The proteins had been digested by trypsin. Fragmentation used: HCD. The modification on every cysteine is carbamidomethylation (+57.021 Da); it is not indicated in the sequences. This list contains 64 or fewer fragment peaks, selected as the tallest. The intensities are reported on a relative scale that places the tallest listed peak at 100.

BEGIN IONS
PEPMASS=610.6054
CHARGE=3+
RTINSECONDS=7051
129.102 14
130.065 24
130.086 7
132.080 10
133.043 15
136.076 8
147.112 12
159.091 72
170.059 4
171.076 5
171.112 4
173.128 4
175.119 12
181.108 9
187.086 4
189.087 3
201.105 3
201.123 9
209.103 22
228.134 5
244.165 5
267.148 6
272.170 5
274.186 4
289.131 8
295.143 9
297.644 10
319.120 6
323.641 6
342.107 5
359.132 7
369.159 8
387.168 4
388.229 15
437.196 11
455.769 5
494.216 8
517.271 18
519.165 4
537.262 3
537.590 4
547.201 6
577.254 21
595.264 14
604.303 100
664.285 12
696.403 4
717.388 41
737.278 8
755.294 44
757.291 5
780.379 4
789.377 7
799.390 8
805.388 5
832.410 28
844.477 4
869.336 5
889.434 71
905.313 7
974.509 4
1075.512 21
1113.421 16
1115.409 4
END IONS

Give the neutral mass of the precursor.
1828.794 Da; that is (m/z − 1.00728) times 3.

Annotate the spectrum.
175.119 = y1, 274.186 = y2, 388.229 = y3, 517.271 = y4, 604.303 = y5, 717.388 = y6, 832.410 = y7, 889.434 = y8, 1075.512 = y9, 209.103 = b2, 437.196 = b4, 494.216 = b5, 595.264 = b6, 755.294 = b7, 1113.421 = b10, 577.254 = b6-H2O, 289.131 = b6-H2O++, 737.278 = b7-H2O, 181.108 = a2, 173.128 = IS-CO internal, 201.123 = IS internal, 359.132 = WGD internal, 387.168 = PMGT internal, 519.165 = CWGD internal, 547.201 = PMGTC internal, 133.043 = Imm-C(cam), 159.091 = Imm-W

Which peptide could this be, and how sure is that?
{"HAPMGTCWGDISENVR": "99%"}